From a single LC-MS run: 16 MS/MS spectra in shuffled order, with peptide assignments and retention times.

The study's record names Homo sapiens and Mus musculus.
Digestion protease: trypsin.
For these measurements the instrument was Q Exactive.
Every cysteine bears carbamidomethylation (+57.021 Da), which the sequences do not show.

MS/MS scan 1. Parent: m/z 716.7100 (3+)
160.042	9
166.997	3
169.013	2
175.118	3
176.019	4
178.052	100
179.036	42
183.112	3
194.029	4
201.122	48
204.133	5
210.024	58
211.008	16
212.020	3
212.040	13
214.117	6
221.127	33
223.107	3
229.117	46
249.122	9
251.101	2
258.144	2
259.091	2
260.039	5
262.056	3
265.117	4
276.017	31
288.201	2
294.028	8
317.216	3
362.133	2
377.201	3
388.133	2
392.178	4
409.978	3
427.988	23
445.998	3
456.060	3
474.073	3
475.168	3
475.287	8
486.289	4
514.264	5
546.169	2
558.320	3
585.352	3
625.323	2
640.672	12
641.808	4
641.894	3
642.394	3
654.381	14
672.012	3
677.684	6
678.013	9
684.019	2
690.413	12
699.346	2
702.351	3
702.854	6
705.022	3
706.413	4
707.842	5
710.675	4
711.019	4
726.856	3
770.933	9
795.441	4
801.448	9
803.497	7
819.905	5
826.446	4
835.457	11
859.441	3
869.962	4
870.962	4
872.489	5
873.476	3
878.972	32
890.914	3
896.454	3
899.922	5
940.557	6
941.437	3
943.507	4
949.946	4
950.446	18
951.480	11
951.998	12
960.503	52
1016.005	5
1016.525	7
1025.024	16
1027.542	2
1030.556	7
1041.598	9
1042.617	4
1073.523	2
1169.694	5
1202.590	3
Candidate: VEYSEEELKTHISKGTLGK
Assignment confidence: 0.99
Fragment annotation:
201.122  a(2)
204.133  y(2)
229.117  b(2)
317.216  y(3)
388.133  internal EEE
392.178  b(3)
475.168  internal SEEE
475.287  y(5)
585.352  y(11)(2+)
640.672  y(17)(3+)
641.894  y(12)(2+)
642.394  y(12)(2+) 13C
690.413  y(7)
706.413  y(13)(2+)
770.933  y(14)(2+)
803.497  y(8)
826.446  y(15)-H2O(2+)
835.457  y(15)(2+)
869.962  y(16)-H2O(2+)
878.972  y(16)(2+)
940.557  y(9)
951.998  y(17)-NH3(2+)
960.503  y(17)(2+)
1025.024  y(18)(2+)
1041.598  y(10)
1169.694  y(11)
Retention time: 82.6 min

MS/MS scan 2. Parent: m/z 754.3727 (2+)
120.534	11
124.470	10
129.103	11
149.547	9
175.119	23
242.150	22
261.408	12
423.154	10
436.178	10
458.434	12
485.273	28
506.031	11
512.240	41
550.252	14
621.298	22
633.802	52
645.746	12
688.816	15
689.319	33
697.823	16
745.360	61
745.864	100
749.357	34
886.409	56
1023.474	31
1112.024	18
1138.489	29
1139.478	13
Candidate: IQKDHHQASNSSR
Assignment confidence: 0.99
Fragment annotation:
175.119  y(1)
242.150  b(2)
485.273  b(4)
512.240  y(9)(2+)
550.252  y(5)
621.298  y(6)
633.802  y(11)(2+)
688.816  y(12)-H2O(2+)
689.319  y(12)-NH3(2+)
697.823  y(12)(2+)
745.360  p-H2O(2+)
745.864  p-NH3(2+)
749.357  y(7)
886.409  y(8)
1023.474  y(9)
1138.489  y(10)
Retention time: 10.1 min

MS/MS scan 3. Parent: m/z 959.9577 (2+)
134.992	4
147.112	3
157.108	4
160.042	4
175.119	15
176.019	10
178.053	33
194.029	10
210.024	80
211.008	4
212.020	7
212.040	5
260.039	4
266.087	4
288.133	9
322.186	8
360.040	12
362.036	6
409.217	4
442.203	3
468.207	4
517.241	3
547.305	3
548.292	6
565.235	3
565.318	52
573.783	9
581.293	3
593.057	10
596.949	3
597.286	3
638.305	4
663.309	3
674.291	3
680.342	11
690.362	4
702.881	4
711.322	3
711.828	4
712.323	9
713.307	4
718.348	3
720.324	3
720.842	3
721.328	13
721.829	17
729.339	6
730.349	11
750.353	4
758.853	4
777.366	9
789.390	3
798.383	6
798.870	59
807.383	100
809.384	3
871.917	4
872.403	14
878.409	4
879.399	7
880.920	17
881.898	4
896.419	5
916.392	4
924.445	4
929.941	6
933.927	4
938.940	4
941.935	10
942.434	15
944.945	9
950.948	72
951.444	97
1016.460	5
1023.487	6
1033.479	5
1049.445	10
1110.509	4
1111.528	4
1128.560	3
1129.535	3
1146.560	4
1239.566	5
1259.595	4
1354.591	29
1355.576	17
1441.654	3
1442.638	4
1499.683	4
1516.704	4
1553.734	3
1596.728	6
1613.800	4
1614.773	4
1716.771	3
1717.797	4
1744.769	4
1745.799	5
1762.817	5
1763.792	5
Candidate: ASFPGPSELHSEDSRFR
Assignment confidence: 0.99
Fragment annotation:
157.108  y(1)-H2O
175.119  y(1)
288.133  b(3)-H2O
322.186  y(2)
442.203  b(5)-H2O
468.207  internal PGPSE
517.241  y(8)(2+)
547.305  y(4)-H2O
548.292  y(4)-NH3
565.318  y(4)
573.783  y(9)(2+)
581.293  internal PGPSEL
638.305  y(10)(2+)
663.309  y(5)-NH3
680.342  y(5)
721.829  y(12)-NH3(2+)
730.349  y(12)(2+)
750.353  y(13)-NH3(2+)
758.853  y(13)(2+)
798.383  y(14)-H2O(2+)
798.870  y(14)-NH3(2+)
807.383  y(14)(2+)
809.384  y(6)
871.917  y(15)-H2O(2+)
872.403  y(15)-NH3(2+)
878.409  y(7)-H2O
879.399  y(7)-NH3
880.920  y(15)(2+)
896.419  y(7)
924.445  y(16)(2+)
950.948  p-H2O(2+)
951.444  p-NH3(2+)
1016.460  y(8)-NH3
1023.487  b(10)
1033.479  y(8)
1110.509  b(11)
1128.560  y(9)-H2O
1129.535  y(9)-NH3
1146.560  y(9)
1239.566  b(12)
1354.591  b(13)
1441.654  y(12)-H2O
1442.638  y(12)-NH3
1499.683  y(13)-NH3
1516.704  y(13)
1596.728  y(14)-NH3
1744.769  b(16)
Retention time: 88.9 min

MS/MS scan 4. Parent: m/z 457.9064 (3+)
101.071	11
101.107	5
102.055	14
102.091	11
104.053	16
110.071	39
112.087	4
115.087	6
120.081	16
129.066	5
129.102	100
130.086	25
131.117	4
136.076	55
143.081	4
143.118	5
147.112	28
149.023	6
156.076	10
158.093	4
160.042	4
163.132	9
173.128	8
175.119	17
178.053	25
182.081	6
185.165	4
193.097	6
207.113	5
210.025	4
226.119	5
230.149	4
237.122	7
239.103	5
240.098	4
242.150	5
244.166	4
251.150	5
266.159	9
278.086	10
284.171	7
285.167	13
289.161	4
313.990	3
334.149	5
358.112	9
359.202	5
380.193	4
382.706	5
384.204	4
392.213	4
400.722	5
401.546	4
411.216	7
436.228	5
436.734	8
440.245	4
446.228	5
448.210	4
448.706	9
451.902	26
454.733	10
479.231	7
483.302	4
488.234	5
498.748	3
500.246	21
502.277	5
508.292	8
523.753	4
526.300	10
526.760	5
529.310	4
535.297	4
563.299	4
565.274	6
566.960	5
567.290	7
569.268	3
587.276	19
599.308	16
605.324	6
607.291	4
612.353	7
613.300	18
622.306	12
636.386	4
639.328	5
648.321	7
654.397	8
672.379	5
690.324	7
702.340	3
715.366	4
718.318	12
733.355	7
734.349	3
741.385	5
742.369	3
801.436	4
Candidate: DRLDSMKELHK
Assignment confidence: 0.99
Fragment annotation:
101.107  immonium K
102.055  immonium E
104.053  immonium M
110.071  immonium H
112.087  immonium R-NH3
129.102  y(1)-H2O
130.086  y(1)-NH3
147.112  y(1)
266.159  y(2)-H2O
284.171  y(2)
380.193  internal ELH
436.734  y(7)(2+)
451.902  p-H2O(3+)
479.231  b(8)-H2O(2+)
488.234  b(8)(2+)
500.246  b(4)
508.292  y(4)-H2O
526.300  y(4)
569.268  b(5)-H2O
587.276  b(5)
613.300  b(10)(2+)
636.386  y(5)-H2O
654.397  y(5)
690.324  a(6)
718.318  b(6)
Retention time: 56.6 min

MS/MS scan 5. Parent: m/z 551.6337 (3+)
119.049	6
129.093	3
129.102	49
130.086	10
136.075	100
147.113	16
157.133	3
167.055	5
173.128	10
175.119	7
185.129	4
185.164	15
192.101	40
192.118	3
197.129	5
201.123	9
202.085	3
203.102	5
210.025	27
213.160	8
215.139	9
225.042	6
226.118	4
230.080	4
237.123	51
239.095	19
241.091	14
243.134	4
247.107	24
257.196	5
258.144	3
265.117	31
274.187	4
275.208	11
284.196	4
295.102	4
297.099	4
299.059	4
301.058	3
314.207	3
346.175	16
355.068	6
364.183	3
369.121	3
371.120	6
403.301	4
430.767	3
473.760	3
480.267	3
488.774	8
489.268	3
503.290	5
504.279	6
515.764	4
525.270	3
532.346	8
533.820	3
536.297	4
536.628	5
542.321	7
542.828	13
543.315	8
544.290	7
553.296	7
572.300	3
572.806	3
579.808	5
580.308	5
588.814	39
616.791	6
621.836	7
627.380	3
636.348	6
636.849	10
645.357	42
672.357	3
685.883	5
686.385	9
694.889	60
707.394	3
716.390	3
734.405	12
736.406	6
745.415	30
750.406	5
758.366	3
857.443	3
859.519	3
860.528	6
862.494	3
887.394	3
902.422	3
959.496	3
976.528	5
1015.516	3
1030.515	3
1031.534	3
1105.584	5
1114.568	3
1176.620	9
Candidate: YTVLAENKSDEKKK
Assignment confidence: 0.99
Fragment annotation:
129.102  y(1)-H2O
130.086  y(1)-NH3
136.075  immonium Y
147.113  y(1)
157.133  internal LA-CO
173.128  internal TV-CO
185.129  internal LA
185.164  internal VL-CO
201.123  internal TV
213.160  internal VL
237.123  a(2)
247.107  b(2)-H2O
257.196  y(2)-H2O
258.144  internal EK
265.117  b(2)
275.208  y(2)
284.196  internal VLA
314.207  internal TVL
346.175  b(3)-H2O
364.183  b(3)
403.301  y(3)
480.267  y(8)-NH3(2+)
488.774  y(8)(2+)
532.346  y(4)
544.290  y(9)-H2O(2+)
553.296  y(9)(2+)
579.808  y(10)-H2O(2+)
580.308  y(10)-NH3(2+)
588.814  y(10)(2+)
616.791  b(11)-H2O(2+)
636.348  y(11)-H2O(2+)
636.849  y(11)-NH3(2+)
645.357  y(11)(2+)
685.883  y(12)-H2O(2+)
686.385  y(12)-NH3(2+)
694.889  y(12)(2+)
716.390  y(6)-H2O
734.405  y(6)
736.406  y(13)-H2O(2+)
745.415  y(13)(2+)
862.494  y(7)
1105.584  y(9)
1176.620  y(10)
Retention time: 36.6 min

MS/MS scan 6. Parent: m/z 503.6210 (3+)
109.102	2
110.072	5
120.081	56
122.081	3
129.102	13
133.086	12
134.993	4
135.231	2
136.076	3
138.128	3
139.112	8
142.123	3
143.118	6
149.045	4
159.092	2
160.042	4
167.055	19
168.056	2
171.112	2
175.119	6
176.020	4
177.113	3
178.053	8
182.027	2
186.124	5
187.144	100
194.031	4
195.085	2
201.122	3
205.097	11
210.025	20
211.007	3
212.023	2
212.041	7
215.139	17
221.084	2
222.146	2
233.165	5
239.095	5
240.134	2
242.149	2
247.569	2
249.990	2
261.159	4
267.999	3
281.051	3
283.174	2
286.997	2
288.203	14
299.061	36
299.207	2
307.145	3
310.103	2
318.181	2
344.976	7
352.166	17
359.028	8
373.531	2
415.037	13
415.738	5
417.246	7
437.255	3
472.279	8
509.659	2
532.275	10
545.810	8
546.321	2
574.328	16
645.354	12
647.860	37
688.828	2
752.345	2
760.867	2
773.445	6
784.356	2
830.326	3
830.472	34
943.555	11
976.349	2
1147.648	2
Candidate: TLFGFLGKIDELR
Assignment confidence: 0.99
Fragment annotation:
120.081  immonium F
143.118  internal LG-CO
171.112  internal LG
175.119  y(1)
186.124  internal GK
187.144  a(2)
205.097  internal FG
215.139  b(2)
233.165  internal LF-CO
261.159  internal LF
288.203  y(2)
299.207  internal LGK
318.181  internal LFG
352.166  internal FGF
415.738  y(7)(2+)
417.246  y(3)
472.279  y(8)(2+)
532.275  y(4)
545.810  y(9)(2+)
574.328  y(10)(2+)
645.354  y(5)
647.860  y(11)(2+)
773.445  y(6)
830.472  y(7)
943.555  y(8)
1147.648  y(10)
Retention time: 138.2 min

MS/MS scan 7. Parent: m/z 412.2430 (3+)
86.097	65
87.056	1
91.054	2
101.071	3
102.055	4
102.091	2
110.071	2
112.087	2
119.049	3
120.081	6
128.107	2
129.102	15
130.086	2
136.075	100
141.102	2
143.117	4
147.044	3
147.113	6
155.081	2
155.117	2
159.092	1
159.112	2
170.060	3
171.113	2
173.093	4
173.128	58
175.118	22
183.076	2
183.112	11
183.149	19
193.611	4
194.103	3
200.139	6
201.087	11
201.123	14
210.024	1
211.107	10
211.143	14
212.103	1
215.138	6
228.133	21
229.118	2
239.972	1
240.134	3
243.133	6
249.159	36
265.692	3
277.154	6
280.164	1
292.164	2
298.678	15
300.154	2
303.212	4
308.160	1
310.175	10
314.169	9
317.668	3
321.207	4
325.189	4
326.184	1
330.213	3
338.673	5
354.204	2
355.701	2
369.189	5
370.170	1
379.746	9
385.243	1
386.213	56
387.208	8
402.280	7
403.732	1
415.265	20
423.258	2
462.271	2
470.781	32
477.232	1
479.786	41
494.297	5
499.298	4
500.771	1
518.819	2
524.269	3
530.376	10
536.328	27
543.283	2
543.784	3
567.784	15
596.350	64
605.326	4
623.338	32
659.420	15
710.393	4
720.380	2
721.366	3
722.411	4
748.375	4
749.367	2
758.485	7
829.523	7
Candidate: YLEAVEKVKR
Assignment confidence: 0.99
Fragment annotation:
86.097  immonium L/I
102.055  immonium E
112.087  immonium R-NH3
136.075  immonium Y
143.117  internal AV-CO
171.113  internal AV
173.093  internal EA-CO
175.118  y(1)
183.076  internal EA-H2O
201.087  internal EA
201.123  internal VE-CO
211.107  internal VE-H2O
215.138  internal LE-CO
229.118  internal VE
243.133  internal LE
249.159  a(2)
265.692  y(4)(2+)
277.154  b(2)
300.154  internal EAV
303.212  y(2)
314.169  internal LEA
321.207  y(5)-H2O(2+)
330.213  y(5)(2+)
379.746  y(6)(2+)
402.280  y(3)
415.265  y(7)(2+)
470.781  y(8)-H2O(2+)
477.232  b(4)
479.786  y(8)(2+)
530.376  y(4)
536.328  y(9)(2+)
659.420  y(5)
758.485  y(6)
829.523  y(7)
Retention time: 57.2 min

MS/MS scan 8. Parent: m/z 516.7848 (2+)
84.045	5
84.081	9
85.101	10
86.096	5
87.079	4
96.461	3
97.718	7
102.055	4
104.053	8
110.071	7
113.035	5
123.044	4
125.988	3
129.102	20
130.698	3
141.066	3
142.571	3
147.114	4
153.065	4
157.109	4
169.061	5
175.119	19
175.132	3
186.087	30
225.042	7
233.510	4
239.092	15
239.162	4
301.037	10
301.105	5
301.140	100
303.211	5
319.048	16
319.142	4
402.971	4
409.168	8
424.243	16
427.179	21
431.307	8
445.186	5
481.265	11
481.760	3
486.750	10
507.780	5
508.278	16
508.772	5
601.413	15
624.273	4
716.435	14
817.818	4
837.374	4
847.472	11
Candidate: ANMDGLKKR
Assignment confidence: 0.99
Fragment annotation:
84.081  immonium K-NH3
86.096  immonium L/I
104.053  immonium M
157.109  y(1)-H2O
169.061  b(2)-NH3
175.119  y(1)
186.087  b(2)
303.211  y(2)
424.243  y(7)(2+)
431.307  y(3)
481.265  y(8)(2+)
507.780  p-H2O(2+)
508.278  p-NH3(2+)
601.413  y(5)
716.435  y(6)
847.472  y(7)
Retention time: 26.0 min

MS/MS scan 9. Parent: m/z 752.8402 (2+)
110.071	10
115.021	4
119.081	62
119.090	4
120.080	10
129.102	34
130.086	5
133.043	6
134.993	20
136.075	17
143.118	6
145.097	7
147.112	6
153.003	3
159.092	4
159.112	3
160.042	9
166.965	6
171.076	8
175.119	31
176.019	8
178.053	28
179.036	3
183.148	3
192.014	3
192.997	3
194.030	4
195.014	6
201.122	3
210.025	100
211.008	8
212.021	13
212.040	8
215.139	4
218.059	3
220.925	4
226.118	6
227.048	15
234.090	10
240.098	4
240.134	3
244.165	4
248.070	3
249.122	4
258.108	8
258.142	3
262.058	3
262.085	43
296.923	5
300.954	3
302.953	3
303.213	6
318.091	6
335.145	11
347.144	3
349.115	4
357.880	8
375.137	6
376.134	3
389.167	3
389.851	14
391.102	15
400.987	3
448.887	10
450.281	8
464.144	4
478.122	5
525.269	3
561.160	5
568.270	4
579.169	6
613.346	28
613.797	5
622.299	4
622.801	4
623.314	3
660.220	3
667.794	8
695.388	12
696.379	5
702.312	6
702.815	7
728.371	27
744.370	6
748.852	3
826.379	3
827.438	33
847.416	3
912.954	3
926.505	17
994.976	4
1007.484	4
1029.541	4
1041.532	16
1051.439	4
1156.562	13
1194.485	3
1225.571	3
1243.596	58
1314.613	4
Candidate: TCSDDVVDYFKR
Assignment confidence: 0.99
Fragment annotation:
120.080  immonium F
133.043  immonium C(cam)
136.075  immonium Y
175.119  y(1)
234.090  a(2)
262.085  b(2)
303.213  y(2)
318.091  internal SDD
349.115  b(3)
450.281  y(3)
464.144  b(4)
478.122  internal CSDD
561.160  b(5)-H2O
579.169  b(5)
613.346  y(4)
622.299  y(10)(2+)
622.801  y(10)(2+) 13C
660.220  b(6)-H2O
702.312  y(11)(2+)
702.815  y(11)(2+) 13C
728.371  y(5)
827.438  y(6)
926.505  y(7)
1041.532  y(8)
1156.562  y(9)
1225.571  y(10)-H2O
1243.596  y(10)
Retention time: 98.0 min

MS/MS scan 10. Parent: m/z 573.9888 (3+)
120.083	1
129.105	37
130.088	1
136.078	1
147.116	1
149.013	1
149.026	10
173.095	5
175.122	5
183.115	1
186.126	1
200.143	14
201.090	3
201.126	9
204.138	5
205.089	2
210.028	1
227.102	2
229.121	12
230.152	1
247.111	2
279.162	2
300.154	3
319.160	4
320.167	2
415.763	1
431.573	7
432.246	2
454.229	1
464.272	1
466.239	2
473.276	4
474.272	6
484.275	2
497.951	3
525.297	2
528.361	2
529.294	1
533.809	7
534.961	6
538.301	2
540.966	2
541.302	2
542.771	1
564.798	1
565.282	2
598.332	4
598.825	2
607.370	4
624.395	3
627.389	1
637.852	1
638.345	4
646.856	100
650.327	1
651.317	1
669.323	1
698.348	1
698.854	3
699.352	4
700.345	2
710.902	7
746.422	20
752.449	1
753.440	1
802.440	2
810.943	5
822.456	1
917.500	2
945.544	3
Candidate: VEAKPEVQSQPPRVR
Assignment confidence: 0.99
Fragment annotation:
227.102  internal PE
229.121  b(2)
300.154  b(3)
319.160  b(6)-NH3(2+)
454.229  internal PEVQ
474.272  y(12)(3+)
484.275  y(8)(2+)
497.951  y(13)(3+)
525.297  b(5)
533.809  y(9)(2+)
540.966  y(14)(3+)
541.302  y(14)(3+) 13C
598.332  y(10)(2+)
607.370  y(5)-NH3
624.395  y(5)
637.852  y(11)-H2O(2+)
638.345  y(11)-NH3(2+)
646.856  y(11)(2+)
669.323  internal PEVQSQ
710.902  y(12)(2+)
746.422  y(13)(2+)
752.449  y(6)
810.943  y(14)(2+)
822.456  y(7)-NH3
Retention time: 48.0 min

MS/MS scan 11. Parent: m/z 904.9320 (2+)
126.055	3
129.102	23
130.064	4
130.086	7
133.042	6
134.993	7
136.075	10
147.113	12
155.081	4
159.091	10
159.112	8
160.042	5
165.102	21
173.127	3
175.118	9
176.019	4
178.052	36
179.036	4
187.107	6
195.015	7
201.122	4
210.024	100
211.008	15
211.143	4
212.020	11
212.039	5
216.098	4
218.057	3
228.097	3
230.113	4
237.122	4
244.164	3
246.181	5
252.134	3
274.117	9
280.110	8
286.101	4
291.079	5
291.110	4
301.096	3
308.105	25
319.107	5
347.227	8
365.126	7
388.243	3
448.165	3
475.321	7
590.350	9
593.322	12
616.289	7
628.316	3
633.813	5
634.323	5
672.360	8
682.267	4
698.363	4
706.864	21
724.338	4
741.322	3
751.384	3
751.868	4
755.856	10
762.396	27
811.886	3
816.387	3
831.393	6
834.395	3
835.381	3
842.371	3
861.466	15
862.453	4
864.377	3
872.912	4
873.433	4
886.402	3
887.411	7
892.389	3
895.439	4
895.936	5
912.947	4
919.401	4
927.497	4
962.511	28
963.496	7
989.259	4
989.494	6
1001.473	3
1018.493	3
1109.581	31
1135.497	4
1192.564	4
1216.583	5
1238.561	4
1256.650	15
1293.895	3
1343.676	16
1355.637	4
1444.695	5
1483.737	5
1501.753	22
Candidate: FCGTSFFTVGDDKTVK
Assignment confidence: 0.99
Fragment annotation:
129.102  y(1)-H2O
130.086  y(1)-NH3
133.042  immonium C(cam)
147.113  y(1)
246.181  y(2)
280.110  a(2)
301.096  internal CGT-H2O
308.105  b(2)
319.107  internal CGT
347.227  y(3)
365.126  b(3)
448.165  b(4)-H2O
475.321  y(4)
590.350  y(5)
682.267  b(6)-H2O
751.384  y(14)(2+)
762.396  y(7)
831.393  y(15)(2+)
861.466  y(8)
962.511  y(9)
1109.581  y(10)
1256.650  y(11)
1343.676  y(12)
1483.737  y(14)-H2O
1501.753  y(14)
Retention time: 109.2 min

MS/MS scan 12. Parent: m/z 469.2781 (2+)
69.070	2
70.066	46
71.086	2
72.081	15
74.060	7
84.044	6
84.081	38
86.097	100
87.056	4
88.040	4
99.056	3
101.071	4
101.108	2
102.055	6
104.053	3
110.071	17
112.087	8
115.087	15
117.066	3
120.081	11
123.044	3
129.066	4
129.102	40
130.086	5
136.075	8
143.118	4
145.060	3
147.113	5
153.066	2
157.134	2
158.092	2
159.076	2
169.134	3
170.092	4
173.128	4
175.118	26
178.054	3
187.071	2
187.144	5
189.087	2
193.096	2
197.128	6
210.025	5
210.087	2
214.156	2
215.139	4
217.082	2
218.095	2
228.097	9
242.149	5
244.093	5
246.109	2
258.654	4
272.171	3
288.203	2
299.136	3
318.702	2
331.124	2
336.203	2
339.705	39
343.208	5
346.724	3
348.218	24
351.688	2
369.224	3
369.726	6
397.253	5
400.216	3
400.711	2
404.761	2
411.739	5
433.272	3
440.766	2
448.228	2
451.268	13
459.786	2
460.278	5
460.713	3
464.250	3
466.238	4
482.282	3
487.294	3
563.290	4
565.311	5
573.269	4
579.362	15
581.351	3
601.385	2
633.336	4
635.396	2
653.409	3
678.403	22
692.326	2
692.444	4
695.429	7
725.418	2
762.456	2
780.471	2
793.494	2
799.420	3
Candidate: GSTIKYLR
Assignment confidence: 0.99
Fragment annotation:
74.060  immonium T
84.081  immonium K-NH3
86.097  immonium L/I
101.108  immonium K
112.087  immonium R-NH3
117.066  a(2)
136.075  immonium Y
145.060  b(2)
158.092  y(1)-NH3
175.118  y(1)
228.097  b(3)-H2O
246.109  b(3)
288.203  y(2)
346.724  y(5)(2+)
397.253  y(6)(2+)
440.766  y(7)(2+)
451.268  y(3)
460.278  p-H2O(2+)
487.294  b(5)
579.362  y(4)
692.444  y(5)
793.494  y(6)
Retention time: 53.2 min

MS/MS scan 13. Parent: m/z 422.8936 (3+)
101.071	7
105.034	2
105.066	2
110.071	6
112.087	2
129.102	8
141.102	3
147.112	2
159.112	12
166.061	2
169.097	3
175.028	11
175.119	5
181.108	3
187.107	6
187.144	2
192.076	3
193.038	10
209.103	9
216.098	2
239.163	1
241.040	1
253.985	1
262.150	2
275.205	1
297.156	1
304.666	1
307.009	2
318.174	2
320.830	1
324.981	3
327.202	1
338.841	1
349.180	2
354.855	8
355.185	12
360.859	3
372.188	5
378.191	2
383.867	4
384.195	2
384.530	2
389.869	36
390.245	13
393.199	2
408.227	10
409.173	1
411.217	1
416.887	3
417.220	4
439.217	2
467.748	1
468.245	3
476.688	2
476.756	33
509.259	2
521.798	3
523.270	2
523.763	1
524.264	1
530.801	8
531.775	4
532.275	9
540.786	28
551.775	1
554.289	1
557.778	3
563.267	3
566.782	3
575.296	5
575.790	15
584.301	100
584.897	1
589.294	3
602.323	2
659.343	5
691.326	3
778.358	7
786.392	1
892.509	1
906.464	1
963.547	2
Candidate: VSQHRGPDKSR
Assignment confidence: 0.99
Fragment annotation:
101.071  immonium Q
110.071  immonium H
112.087  immonium R-NH3
159.112  a(2)
169.097  b(2)-H2O
175.119  y(1)
187.107  b(2)
216.098  internal SQ
262.150  y(2)
297.156  b(3)-H2O
304.666  b(5)(2+)
318.174  y(8)(3+)
360.859  y(9)(3+)
389.869  y(10)(3+)
390.245  y(3)
408.227  y(7)(2+)
416.887  p-H2O(3+)
417.220  p-NH3(3+)
439.217  b(8)(2+)
467.748  y(8)-H2O(2+)
468.245  y(8)-NH3(2+)
476.756  y(8)(2+)
509.259  internal SQHR
531.775  y(9)-H2O(2+)
532.275  y(9)-NH3(2+)
540.786  y(9)(2+)
575.296  y(10)-H2O(2+)
575.790  y(10)-NH3(2+)
584.301  y(10)(2+)
602.323  y(5)
659.343  y(6)
Retention time: 10.2 min

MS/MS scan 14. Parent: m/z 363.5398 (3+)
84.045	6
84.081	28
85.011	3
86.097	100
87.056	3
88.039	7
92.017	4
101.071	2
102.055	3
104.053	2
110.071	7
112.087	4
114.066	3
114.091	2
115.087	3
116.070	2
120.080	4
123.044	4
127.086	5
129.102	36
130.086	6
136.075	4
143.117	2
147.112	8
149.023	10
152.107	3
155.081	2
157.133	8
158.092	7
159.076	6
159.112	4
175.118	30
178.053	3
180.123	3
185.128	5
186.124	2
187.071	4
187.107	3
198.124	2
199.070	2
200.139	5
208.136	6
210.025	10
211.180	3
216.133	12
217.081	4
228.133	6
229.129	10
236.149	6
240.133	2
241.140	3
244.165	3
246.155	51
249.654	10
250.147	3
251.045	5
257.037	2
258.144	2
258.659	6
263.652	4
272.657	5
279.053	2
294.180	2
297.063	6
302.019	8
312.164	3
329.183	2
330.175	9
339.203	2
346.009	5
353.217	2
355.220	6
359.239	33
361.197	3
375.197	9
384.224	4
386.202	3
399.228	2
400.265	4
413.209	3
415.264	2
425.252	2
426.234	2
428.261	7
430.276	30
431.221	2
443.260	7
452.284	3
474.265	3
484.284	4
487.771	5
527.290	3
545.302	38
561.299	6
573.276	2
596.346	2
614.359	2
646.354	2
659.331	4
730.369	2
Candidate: SKNLTDAIAR
Assignment confidence: 0.99
Fragment annotation:
84.081  immonium K-NH3
86.097  immonium L/I
87.056  immonium N
88.039  immonium D
112.087  immonium R-NH3
157.133  internal AI-CO
158.092  y(1)-NH3
159.076  internal DA-CO
175.118  y(1)
180.123  y(3)(2+)
185.128  internal AI
187.071  internal DA
198.124  b(2)-H2O
199.070  internal TD-H2O
200.139  internal NL-CO
216.133  b(2)
217.081  internal TD
228.133  internal NL
229.129  y(2)-NH3
246.155  y(2)
263.652  b(5)-H2O(2+)
272.657  b(5)(2+)
312.164  b(3)-H2O
329.183  internal NLT
330.175  b(3)
359.239  y(3)
415.264  a(4)
425.252  b(4)-H2O
426.234  b(4)-NH3
430.276  y(4)
443.260  b(4)
545.302  y(5)
646.354  y(6)
659.331  b(6)
730.369  b(7)
Likely also present: RISAVSVAER, charge 3, m/z 363.21; its peaks: y(3) 375.197, b(4) 428.261, y(4) 474.265, y(5) 561.299, b(6) 614.359
Retention time: 54.7 min

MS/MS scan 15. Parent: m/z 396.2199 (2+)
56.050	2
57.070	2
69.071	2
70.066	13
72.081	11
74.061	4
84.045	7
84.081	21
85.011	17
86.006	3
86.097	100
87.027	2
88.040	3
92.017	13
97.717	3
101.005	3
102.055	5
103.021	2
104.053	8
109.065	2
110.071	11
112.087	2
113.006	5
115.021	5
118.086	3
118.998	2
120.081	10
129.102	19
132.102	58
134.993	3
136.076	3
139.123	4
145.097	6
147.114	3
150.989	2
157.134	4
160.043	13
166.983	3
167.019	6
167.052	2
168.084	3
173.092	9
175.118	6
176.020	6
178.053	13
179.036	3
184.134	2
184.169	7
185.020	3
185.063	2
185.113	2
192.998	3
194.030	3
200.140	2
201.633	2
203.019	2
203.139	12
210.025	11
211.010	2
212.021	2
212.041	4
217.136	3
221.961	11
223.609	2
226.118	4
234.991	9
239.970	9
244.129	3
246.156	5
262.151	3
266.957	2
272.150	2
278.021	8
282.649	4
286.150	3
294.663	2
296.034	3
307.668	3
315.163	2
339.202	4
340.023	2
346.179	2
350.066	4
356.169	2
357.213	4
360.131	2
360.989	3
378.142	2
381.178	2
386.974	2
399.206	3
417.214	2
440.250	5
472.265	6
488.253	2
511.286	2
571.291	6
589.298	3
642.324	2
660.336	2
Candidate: DKLMTAL
Assignment confidence: 0.95
Fragment annotation:
74.061  immonium T
84.081  immonium K-NH3
86.097  immonium L/I
88.040  a(1)
104.053  immonium M
132.102  y(1)
203.139  y(2)
226.118  b(2)-H2O
244.129  b(2)
286.150  b(5)-H2O(2+)
339.202  b(3)-H2O
346.179  internal LMT
357.213  b(3)
417.214  y(4)-H2O
488.253  b(4)
571.291  b(5)-H2O
589.298  b(5)
642.324  b(6)-H2O
660.336  b(6)
Retention time: 87.0 min

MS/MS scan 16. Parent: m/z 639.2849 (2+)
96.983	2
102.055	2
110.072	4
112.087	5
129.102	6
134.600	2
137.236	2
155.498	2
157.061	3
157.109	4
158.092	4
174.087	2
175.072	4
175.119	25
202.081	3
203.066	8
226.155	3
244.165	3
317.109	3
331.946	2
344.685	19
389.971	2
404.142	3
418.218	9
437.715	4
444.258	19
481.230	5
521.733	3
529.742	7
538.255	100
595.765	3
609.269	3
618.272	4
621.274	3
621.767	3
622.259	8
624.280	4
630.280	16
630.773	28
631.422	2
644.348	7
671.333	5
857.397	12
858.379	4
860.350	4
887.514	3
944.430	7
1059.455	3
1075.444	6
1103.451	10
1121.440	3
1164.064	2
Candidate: SDNSGENRGWR
Assignment confidence: 0.99
Fragment annotation:
102.055  immonium E
112.087  immonium R-NH3
157.109  y(1)-H2O
158.092  y(1)-NH3
174.087  internal NS-CO
175.072  a(2)
175.119  y(1)
202.081  internal NS
203.066  b(2)
317.109  b(3)
344.685  y(5)(2+)
404.142  b(4)
418.218  y(3)
437.715  y(7)(2+)
481.230  y(8)(2+)
529.742  y(9)-NH3(2+)
538.255  y(9)(2+)
595.765  y(10)(2+)
630.280  p-H2O(2+)
630.773  p-NH3(2+)
671.333  y(5)-NH3
857.397  y(7)-NH3
860.350  b(8)
944.430  y(8)-NH3
1103.451  b(10)
Retention time: 32.6 min